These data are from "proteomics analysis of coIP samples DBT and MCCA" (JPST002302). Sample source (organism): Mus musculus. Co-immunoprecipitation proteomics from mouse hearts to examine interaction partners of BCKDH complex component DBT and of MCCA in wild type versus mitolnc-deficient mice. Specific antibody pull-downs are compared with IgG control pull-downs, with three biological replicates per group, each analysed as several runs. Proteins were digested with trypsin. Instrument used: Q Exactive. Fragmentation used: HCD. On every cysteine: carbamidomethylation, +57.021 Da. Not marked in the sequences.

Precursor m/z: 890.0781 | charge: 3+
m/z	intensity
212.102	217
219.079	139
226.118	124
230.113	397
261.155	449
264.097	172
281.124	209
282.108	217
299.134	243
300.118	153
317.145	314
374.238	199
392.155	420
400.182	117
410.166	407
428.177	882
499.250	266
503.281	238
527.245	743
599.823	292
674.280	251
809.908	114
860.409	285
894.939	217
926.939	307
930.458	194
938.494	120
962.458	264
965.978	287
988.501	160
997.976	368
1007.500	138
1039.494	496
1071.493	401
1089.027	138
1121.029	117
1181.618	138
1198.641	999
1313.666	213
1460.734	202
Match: [-17.0265]-QSTQVM[+15.9949]AASM[+15.9949]SAFDPLKNQDEINK (confidence 99%)
PTMs: cyclisation to pyroglutamate on the N-terminus, oxidation on M6 and oxidation on M10
Molecular formula: C111H178N30O42S2
Monoisotopic mass: 2667.2156 Da
Explained intensity: 90%
Bond coverage: 15 of 23
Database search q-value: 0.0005
Protein: TFG protein (Tfg, Q9Z1A1)
Neutral mass: 2667.212 Da
Order not shown by the fragments: Q1-T3, S9-M10, S11-A12, P15-L16, N18-D20, N23-K24
Fragment matches: 261.155 [y2] | 374.238 [y3] | 503.281 [y4] | 860.409 [y7] | 988.501 [y8] | 1198.641 [y10] | 599.823 [y10++] | 1313.666 [y11] | 1460.734 [y12] | 809.908 [y14++] | 926.939 [y16++] | 962.458 [y17++] | 997.976 [y18++] | 1071.493 [y19++] | 1121.029 [y20++] | 300.118 [b3] | 428.177 [b4] | 527.245 [b5] | 674.280 [b6] | 1181.618 [y10-NH3] | 894.939 [y16-CH4SO++] | 930.458 [y17-CH4SO++] | 965.978 [y18-CH4SO++] | 1039.494 [y19-CH4SO++] | 1089.027 [y20-CH4SO++] | 282.108 [b3-H2O] | 410.166 [b4-H2O] | 400.182 [a4] | 499.250 [a5] | 212.102 [internal TQ-H2O] | 219.079 [internal M[+15.9949]A] | 230.113 [internal TQ] | 299.134 [internal STQ-H2O] | 317.145 [internal STQ]